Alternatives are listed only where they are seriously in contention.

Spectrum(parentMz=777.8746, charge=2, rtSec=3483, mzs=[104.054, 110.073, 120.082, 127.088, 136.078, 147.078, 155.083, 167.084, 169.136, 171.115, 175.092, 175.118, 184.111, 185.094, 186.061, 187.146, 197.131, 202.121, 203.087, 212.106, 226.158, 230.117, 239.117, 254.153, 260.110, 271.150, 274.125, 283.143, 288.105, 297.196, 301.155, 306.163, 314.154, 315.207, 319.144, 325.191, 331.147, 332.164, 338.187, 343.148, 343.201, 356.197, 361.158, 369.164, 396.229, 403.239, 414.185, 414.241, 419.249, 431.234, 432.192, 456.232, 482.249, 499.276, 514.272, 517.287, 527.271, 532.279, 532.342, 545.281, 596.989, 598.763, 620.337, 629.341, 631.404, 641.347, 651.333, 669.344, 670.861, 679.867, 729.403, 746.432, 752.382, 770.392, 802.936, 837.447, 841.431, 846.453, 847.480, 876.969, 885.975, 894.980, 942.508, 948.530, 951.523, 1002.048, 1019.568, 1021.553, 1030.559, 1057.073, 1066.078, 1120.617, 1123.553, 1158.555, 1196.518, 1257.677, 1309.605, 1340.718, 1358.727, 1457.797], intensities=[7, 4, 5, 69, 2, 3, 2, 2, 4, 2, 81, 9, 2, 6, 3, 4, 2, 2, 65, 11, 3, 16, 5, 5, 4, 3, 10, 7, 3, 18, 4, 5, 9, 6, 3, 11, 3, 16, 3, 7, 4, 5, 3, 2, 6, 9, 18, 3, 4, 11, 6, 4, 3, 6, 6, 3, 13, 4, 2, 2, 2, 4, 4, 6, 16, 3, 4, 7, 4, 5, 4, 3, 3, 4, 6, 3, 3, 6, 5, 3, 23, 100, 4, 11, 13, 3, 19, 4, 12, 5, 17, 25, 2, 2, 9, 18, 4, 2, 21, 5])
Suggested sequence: MDRWEYLSDIVAG, 0.90
Theoretical neutral mass: 1553.7184 Da
Cleavages seen: 4 of 12
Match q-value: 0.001
Protein match: ABC-F family ATP-binding cassette domain-containing protein (KII88_07910, A0AB35G1C3)
Location: 614-626
Organism: Leuconostoc gelidum
Observed mass: 1553.735 Da
Order not shown by the fragments: M1-E5, Y6-D9, A12-G13
Fragment ions: 147.078 y2 +AG, 837.447 y8, 1196.518 b9, 598.763 b9^2, 1309.605 b10 +I, 104.054 imm M, 136.078 imm Y

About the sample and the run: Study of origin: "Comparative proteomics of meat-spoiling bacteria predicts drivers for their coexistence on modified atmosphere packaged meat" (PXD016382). Recorded for this sample: material: bacterial cells; medium: meat simulation medium; time: exponential growth phase. The enzyme used for digestion was trypsin. Spectra were acquired by HCD fragmentation; the instrument was Q Exactive HF-X.